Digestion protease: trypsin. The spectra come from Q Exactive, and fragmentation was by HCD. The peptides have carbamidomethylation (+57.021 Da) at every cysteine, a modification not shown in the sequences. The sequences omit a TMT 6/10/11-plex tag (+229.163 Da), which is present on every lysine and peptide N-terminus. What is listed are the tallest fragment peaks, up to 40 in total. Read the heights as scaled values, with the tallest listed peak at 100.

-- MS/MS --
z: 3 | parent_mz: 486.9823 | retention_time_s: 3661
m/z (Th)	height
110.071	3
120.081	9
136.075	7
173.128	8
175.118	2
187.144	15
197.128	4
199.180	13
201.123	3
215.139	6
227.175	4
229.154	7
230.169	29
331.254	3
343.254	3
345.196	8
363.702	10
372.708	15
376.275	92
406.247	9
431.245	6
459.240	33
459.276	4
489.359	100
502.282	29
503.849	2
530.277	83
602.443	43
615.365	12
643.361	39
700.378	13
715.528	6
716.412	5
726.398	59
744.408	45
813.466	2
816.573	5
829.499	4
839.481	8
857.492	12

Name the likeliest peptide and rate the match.
DNALTLLIK
Confidence: very strong
Alternative assignments: none close

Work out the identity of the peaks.
187.144 internal-LT-CO, 197.128 internal-LT-H2O, 199.180 internal-LL-CO, 215.139 internal-LT, 227.175 internal-LL, 230.169 cleaved tag, 345.196 b1, 376.275 y1, 431.245 a2, 459.240 b2, 489.359 y2, 502.282 a3, 530.277 b3, 602.443 y3, 615.365 a4, 643.361 b4, 715.528 y4, 716.412 a5, 726.398 b5-H2O, 744.408 b5, 816.573 y5, 829.499 a6, 839.481 b6-H2O, 857.492 b6

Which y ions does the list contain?
y1, y2, y3, y4 and y5.

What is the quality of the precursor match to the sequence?
The deviation from the calculated m/z of 486.9814 is +1.9 ppm.